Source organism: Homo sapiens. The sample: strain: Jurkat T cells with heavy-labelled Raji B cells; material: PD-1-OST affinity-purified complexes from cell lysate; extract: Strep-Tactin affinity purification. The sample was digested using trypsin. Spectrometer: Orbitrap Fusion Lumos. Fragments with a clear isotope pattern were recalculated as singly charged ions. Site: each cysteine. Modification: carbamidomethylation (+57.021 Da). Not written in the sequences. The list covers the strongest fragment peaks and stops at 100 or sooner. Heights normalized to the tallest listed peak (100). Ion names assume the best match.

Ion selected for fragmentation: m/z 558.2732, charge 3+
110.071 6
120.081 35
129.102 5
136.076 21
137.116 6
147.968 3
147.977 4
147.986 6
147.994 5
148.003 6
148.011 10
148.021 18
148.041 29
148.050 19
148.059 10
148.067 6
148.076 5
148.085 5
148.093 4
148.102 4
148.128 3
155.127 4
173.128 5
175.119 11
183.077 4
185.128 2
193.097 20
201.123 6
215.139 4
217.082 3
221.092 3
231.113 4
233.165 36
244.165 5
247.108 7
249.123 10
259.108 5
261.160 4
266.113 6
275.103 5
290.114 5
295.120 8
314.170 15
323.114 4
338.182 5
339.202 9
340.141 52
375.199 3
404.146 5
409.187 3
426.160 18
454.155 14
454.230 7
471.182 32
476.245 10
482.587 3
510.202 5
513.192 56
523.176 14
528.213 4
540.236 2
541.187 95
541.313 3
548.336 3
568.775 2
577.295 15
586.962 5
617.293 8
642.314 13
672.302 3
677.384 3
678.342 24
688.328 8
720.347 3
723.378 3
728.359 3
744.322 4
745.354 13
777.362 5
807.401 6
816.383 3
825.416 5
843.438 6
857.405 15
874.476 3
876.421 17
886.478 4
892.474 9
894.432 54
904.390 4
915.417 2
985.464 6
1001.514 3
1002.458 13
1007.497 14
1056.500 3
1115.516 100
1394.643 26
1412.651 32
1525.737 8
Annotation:
155.13,y1
548.34,y4
677.38,y5
892.47,y7
1007.50,y8
568.78,y9²⁺
642.31,y10²⁺
1412.65,y11
1525.74,y12
261.16,b2
137.12,y1-H2O
1394.64,y11-H2O
233.17,a2
120.08,imm F
Ranked matches:
- FIEFEDSQEQEK(+8.01)K(+8.01) | 90%
Formula: C61[13C]12H109N13[15N]4O27
Monoisotopic mass: 1671.7963 Da
Precursor mass error: +0.9 ppm
Bond coverage: 9 of 12
Protein: C-Jun-amino-terminal kinase-interacting protein 4 (SPAG9, O60271)
Organism: Homo sapiens